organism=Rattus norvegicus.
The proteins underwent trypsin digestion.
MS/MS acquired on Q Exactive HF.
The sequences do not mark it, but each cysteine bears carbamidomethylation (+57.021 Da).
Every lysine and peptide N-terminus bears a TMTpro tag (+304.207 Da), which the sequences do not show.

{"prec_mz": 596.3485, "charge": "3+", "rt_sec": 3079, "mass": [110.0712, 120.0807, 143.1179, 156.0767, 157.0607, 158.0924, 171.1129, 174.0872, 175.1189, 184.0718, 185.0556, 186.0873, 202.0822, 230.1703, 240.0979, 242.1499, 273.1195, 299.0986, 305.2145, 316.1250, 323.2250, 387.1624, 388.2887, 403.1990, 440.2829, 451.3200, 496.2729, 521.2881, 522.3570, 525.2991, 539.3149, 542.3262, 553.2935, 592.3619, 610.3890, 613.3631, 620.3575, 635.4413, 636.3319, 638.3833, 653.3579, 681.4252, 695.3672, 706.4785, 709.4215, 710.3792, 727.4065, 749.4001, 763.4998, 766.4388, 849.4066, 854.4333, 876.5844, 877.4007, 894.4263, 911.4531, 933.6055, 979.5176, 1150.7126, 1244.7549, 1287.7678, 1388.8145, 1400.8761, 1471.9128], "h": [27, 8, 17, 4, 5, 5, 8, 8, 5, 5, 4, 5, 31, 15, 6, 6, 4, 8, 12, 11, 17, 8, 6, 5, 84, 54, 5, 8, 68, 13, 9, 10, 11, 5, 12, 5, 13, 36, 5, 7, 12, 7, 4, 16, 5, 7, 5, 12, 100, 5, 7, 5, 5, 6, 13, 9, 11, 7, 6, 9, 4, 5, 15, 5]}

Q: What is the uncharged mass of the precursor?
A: 1786.024 Da, which is the difference m/z − 1.00728 multiplied by 3.

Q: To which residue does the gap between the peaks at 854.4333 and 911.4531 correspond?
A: Measured gap 57.0198 versus residue mass 57.0215: a match to glycine (G).

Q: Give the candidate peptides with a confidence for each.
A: NSNAYGIGALAK
Confidence: 0.99

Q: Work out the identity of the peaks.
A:
763.4998 → y5
522.3570 → y2
451.3200 → y1
635.4413 → y3
706.4785 → y4
894.4263 → b6-NH3
305.2145 → cleaved tag
933.6055 → y7
911.4531 → b6
242.1499 → int. IGA
876.5844 → y6
854.4333 → b5
273.1195 → int. SNA

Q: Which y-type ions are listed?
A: y1, y2, y3, y4, y5, y6 and y7.

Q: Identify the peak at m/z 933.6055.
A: The peak at m/z 933.6055 is y7: the last 7 residues (GIGALAK), charge 1+.

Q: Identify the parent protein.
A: Protein FAM131B (Fam131b, Q568Z1), residues 46 to 57.